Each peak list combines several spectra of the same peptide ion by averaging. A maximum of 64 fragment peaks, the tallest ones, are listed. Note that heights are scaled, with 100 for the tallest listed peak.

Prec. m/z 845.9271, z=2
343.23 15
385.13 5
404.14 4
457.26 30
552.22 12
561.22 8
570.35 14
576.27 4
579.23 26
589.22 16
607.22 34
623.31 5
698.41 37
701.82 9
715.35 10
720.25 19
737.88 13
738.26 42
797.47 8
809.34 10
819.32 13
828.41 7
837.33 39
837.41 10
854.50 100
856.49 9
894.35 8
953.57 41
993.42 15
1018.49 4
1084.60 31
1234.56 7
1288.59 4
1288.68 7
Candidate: SEGEGFMVGVQINPVK (confident, 99%)
Molecular formula: C74H119N19O24S | Share of listed intensity explained: 88% | Cleavages seen: 10 of 15
Assigned peaks:
- 343.23: y3
- 385.13: b4-18
- 457.26: y4
- 570.35: y5
- 579.23: a6
- 589.22: b6-18
- 607.22: b6
- 698.41: y6
- 720.25: b7-18
- 737.88: y14^2
- 738.26: b7
- 797.47: y7
- 809.34: a8
- 819.32: b8-18
- 837.33: b8
- 837.41: precursor-17^2
- 854.50: y8
- 894.35: b9
- 953.57: y9
- 993.42: b10
- 1084.60: y10
- 1234.56: b12
- 1288.68: y12

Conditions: Taxonomy: Zea mays. The peptide ions were fragmented by CID.